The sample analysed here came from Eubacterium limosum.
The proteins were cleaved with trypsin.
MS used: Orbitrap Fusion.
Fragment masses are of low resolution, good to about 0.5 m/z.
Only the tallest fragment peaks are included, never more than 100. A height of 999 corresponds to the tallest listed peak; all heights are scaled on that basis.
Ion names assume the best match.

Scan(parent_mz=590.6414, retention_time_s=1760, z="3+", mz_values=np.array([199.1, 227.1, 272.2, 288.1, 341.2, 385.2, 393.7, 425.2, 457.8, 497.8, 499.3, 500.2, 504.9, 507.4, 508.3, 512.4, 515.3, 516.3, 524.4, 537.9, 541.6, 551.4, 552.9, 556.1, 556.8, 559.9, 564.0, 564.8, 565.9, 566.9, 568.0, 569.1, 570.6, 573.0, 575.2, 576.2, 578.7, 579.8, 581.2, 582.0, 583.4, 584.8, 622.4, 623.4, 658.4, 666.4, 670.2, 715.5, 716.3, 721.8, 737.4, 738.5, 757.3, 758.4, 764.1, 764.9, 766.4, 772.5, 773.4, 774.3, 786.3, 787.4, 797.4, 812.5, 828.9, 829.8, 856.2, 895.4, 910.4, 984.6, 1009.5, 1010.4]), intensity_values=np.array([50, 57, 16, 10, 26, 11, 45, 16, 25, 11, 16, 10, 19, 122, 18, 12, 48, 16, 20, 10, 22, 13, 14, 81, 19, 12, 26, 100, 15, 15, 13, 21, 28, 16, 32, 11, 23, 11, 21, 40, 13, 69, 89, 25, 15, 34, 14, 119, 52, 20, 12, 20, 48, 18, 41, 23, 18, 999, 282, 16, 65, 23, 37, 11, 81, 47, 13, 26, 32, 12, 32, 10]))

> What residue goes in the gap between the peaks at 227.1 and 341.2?
The interval measures 114.1 and matches asparagine (N), residue mass 114.0.

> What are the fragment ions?
y7 786.3
y7^2 393.7
y8^2 +K 457.8
y9^2 +V 507.4
y10^2 +D 564.8
y11^2 +D 622.4
y12^2 +W 715.5
y13^2 +N 772.5
y14^2 +L 828.9
b2 +LL 227.1
b3 +N 341.2
b6 +WDD 757.3
a2 199.1
y10-H2O^2 or y10-NH3^2 556.1
prec-H2O^3 584.8
b6 isotope 758.4
y7 isotope 787.4

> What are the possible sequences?
LLNWDDVKPGENIEK [very high]

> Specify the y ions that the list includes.
y7, y8, y9, y10, y11, y12, y13 and y14.

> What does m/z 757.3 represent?
m/z 757.3 is labelled b6, which refers to the first 6 residues (LLNWDD), charge 1+.

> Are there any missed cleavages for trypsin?
No.

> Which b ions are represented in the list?
b2, b3 and b6.